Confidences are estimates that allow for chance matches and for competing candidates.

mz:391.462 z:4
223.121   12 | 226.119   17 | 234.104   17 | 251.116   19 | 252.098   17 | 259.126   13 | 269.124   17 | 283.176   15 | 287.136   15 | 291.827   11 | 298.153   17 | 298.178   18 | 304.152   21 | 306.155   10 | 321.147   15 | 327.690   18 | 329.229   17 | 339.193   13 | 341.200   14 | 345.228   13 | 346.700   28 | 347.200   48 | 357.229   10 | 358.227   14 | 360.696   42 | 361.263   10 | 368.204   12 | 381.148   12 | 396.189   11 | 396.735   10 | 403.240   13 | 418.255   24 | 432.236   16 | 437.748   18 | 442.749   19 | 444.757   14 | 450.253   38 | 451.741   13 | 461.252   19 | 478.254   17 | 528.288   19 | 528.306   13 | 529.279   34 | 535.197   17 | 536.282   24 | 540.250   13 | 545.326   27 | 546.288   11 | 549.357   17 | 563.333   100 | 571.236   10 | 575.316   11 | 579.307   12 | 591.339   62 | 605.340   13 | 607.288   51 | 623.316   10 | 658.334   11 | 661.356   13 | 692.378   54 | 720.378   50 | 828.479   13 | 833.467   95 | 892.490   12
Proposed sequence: LSRPHELSPELER
ID confidence: probable
Modified residues: none
Elemental formula: C67H111N21O22
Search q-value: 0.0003
Protein: Oligoendopeptidase F (CCNA_03422, A0A0H3CEW3)
Residues: 151-163
Species: Caulobacter vibrioides
Observed mass: 1561.819 Da
Order taken from the database: L1-R3, P4-H5, S8-P9, E10-R13
What each peak is:
223.121   12 "n/a" | 226.119   17 "n/a" | 234.104   17 "n/a" | 251.116   19 "n/a" | 252.098   17 "n/a" | 259.126   13 "n/a" | 269.124   17 "n/a" | 283.176   15 "n/a" | 287.136   15 "y2-NH3" | 291.827   11 "n/a" | 298.153   17 "n/a" | 298.178   18 "LSP internal" | 304.152   21 "n/a" | 306.155   10 "n/a" | 321.147   15 "n/a" | 327.690   18 "n/a" | 329.229   17 "a3" | 339.193   13 "n/a" | 341.200   14 "n/a" | 345.228   13 "n/a" | 346.700   28 "n/a" | 347.200   48 "n/a" | 357.229   10 "b3" | 358.227   14 "n/a" | 360.696   42 "b6(2+)" | 361.263   10 "n/a" | 368.204   12 "n/a" | 381.148   12 "n/a" | 396.189   11 "n/a" | 396.735   10 "n/a" | 403.240   13 "n/a" | 418.255   24 "n/a" | 432.236   16 "n/a" | 437.748   18 "n/a" | 442.749   19 "n/a" | 444.757   14 "n/a" | 450.253   38 "n/a" | 451.741   13 "b8-H2O(2+)" | 461.252   19 "n/a" | 478.254   17 "SRPH internal" | 528.288   19 "y4-H2O" | 528.306   13 "n/a" | 529.279   34 "n/a" | 535.197   17 "n/a" | 536.282   24 "n/a" | 540.250   13 "n/a" | 545.326   27 "n/a" | 546.288   11 "y4" | 549.357   17 "n/a" | 563.333   100 "n/a" | 571.236   10 "n/a" | 575.316   11 "n/a" | 579.307   12 "n/a" | 591.339   62 "b5" | 605.340   13 "n/a" | 607.288   51 "n/a" | 623.316   10 "n/a" | 658.334   11 "n/a" | 661.356   13 "n/a" | 692.378   54 "n/a" | 720.378   50 "b6" | 828.479   13 "n/a" | 833.467   95 "b7" | 892.490   12 "n/a"

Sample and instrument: Source organism: Caulobacter vibrioides NA1000. Conditions of this sample: strain: NA1000; material: whole cells. Digested with trypsin. Acquired on timsTOF Pro.